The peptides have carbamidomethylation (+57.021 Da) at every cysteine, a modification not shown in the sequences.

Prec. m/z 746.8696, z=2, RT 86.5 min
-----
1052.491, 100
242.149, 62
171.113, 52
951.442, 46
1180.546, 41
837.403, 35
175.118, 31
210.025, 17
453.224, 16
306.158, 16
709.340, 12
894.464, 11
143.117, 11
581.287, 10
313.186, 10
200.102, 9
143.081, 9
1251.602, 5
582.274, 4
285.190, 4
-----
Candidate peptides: {"VAAAQTNGAQQFMR": "99%"}
Monoisotopic mass: 1491.7252 Da
Matched intensity: 94%
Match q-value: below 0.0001
From protein: Uncharacterized protein (PP_5467, A0A140FW16)
Protein's organism: Pseudomonas putida
Precursor neutral mass: 1491.725 Da
Residues the ladder does not order: V1-A2, G8-A9
Peak annotations: y9 at 1052.491, b3 at 242.149, b2 at 171.113, y8 at 951.442, y10 at 1180.546, y7 at 837.403, y1 at 175.118, y3 at 453.224, y2 at 306.158, y5 at 709.340, a2 at 143.117, y4 at 581.287, b4 at 313.186, int. AQ at 200.102, int. AA at 143.081, y11 at 1251.602, a4 at 285.190

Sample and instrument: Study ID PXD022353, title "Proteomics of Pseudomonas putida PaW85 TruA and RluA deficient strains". Source organism: Pseudomonas putida KT2440. Conditions of this sample: strain: PaW85 (KT2440 isogenic); material: whole cells; genotype: wild type; medium: M9 glucose + casamino acids; time: mid-log phase. For digestion, trypsin was used. Measured on LTQ Orbitrap XL.